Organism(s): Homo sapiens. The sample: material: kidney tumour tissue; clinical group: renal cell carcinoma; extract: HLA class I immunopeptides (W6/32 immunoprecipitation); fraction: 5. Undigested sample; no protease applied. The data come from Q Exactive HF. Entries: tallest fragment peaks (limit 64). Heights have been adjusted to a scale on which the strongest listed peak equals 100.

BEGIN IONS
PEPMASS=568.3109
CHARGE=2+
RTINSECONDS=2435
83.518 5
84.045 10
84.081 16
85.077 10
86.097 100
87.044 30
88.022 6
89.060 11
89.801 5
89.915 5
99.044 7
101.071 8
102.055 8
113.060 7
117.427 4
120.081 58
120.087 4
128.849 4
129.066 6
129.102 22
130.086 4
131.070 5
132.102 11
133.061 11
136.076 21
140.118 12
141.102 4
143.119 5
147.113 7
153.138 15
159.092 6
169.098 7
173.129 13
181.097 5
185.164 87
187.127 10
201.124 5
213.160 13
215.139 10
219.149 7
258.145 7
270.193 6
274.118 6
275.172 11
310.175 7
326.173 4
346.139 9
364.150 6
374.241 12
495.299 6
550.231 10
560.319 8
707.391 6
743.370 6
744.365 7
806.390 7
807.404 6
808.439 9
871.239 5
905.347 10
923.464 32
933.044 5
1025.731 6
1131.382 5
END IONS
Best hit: VIDTFWVQK, probability 99%
Chemical formula: C55H82N12O14
Calculated monoisotopic mass: 1134.6073 Da
Share of listed intensity explained: 59%
Backbone bonds with an ion: 7 of 8
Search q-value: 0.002
Measured neutral mass: 1134.607 Da
Order not shown by the fragments: V1-I2
Interpreted peaks:
84.045,Imm-Q-17
84.081,Imm-K-17
86.097,Imm-L/I
101.071,Imm-Q
120.081,Imm-F
129.102,y1-18
130.086,y1-17
147.113,y1
159.092,Imm-W
185.164,a2
213.160,b2
258.145,y2-17
275.172,y2
310.175,b3-18
346.139,internal DTF-18
364.150,internal DTF
374.241,y3
550.231,internal DTFW
560.319,y4
707.391,y5
744.365,b6-18
808.439,y6
923.464,y7